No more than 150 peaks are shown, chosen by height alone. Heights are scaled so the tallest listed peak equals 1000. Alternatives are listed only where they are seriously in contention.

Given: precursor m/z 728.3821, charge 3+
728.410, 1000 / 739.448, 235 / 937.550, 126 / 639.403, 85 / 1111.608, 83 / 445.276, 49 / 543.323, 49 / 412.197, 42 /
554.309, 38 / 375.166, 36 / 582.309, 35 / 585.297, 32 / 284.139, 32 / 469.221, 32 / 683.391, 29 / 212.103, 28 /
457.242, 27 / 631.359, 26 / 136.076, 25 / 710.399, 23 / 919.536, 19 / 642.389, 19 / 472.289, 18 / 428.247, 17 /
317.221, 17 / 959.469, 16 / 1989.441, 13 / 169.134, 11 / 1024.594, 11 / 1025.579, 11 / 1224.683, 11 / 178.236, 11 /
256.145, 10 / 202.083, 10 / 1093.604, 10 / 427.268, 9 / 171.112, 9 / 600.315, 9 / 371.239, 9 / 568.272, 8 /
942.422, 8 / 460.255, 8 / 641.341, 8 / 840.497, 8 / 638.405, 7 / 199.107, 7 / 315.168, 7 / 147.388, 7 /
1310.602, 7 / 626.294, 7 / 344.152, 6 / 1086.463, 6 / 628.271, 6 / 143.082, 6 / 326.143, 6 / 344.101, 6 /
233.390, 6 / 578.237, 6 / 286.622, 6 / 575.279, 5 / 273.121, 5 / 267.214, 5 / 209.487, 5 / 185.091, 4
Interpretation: AASNLQPNYLSSPTPVATPVR
Confidence: 90%
Modifications: none | Formula: C96H155N27O31 | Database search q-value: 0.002 | Protein: Uncharacterized protein LOC113504329 (LOC113504329, A0A7E5WNR9) | Protein positions: 516-536 | Organism: Trichoplusia ni | Neutral mass: 2182.124 Da | Order not fixed by the main ion series: S3-N4, P7-Y9, P19-R21
Identified fragments:
- 739.448: y7
- 937.550: y9
- 1111.608: y11
- 543.323: y5
- 375.166: PNY internal
- 585.297: b6
- 212.103: b3-18
- 457.242: b5
- 136.076: Imm-Y
- 919.536: y9-18
- 642.389: y6
- 472.289: y4
- 959.469: b9
- 1024.594: y10
- 1224.683: y12
- 202.083: SN internal
- 1093.604: y11-18
- 171.112: VA internal
- 371.239: y3
- 568.272: b6-17
- 942.422: b9-17
- 840.497: y8
- 199.107: PT internal
- 315.168: SNL internal
- 344.152: b4
- 143.082: b2
- 326.143: b4-18
- 575.279: PNYLS internal
- 273.121: ASN internal
- 185.091: SP internal

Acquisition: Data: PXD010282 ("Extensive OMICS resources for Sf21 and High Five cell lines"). Organisms in this study: Spodoptera frugiperda and Trichoplusia ni. The sample: strain: High Five; material: cells; extract: tryptic peptides, high pH reversed-phase prefractionated; method: MaxQuant Andromeda peak list, HCD FTMS. Digestion was done with trypsin. Where isotope peaks gave a fragment's charge, it was converted to its singly charged m/z.